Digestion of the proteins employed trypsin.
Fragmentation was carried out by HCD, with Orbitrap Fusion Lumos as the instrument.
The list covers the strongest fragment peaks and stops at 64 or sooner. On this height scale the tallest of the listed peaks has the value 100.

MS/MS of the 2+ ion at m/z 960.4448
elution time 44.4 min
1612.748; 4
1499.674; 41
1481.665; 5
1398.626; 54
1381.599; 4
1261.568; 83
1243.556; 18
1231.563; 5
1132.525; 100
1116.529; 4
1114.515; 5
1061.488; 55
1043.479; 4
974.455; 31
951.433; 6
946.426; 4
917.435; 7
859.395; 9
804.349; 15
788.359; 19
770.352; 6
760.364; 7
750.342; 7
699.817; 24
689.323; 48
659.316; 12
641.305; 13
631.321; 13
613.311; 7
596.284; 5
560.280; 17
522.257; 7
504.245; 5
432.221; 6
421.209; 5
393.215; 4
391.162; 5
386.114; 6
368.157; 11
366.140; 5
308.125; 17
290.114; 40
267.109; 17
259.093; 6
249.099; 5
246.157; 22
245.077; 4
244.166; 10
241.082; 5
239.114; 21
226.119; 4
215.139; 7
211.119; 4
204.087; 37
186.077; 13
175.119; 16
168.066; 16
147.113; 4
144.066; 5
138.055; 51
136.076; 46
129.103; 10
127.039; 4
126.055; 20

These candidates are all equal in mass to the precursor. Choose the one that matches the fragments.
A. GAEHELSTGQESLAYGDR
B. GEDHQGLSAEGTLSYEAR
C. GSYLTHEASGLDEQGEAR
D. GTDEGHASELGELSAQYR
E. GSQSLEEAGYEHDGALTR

It is C, GSYLTHEASGLDEQGEAR. In terms of matched b and y ions, the counts are 1 for A, 2 for B, 25 for C, 1 for D and 3 for E.

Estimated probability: 0.99
Peak assignments:
imm. Y: 136.076
y1: 175.119
int. TH-CO: 211.119
int. LT: 215.139
int. TH: 239.114
int. DE: 245.077
y2: 246.157
int. HE-H2O: 249.099
int. HE: 267.109
b3-H2O: 290.114
b3: 308.125
int. THE: 368.157
a4: 393.215
b4: 421.209
y4: 432.221
b5-H2O: 504.245
b5: 522.257
y5: 560.280
a6: 631.321
b6-H2O: 641.305
b6: 659.316
y6: 689.323
y13^2: 699.817
y14^2: 750.342
a7: 760.364
b7-H2O: 770.352
b7: 788.359
y7: 804.349
b8: 859.395
y8: 917.435
b9: 946.426
precursor-H2O^2: 951.433
y9: 974.455
y10-H2O: 1043.479
y10: 1061.488
y11-H2O: 1114.515
b11: 1116.529
y11: 1132.525
b12: 1231.563
y12-H2O: 1243.556
y12: 1261.568
y13-NH3: 1381.599
y13: 1398.626
y14-H2O: 1481.665
y14: 1499.674
y15: 1612.748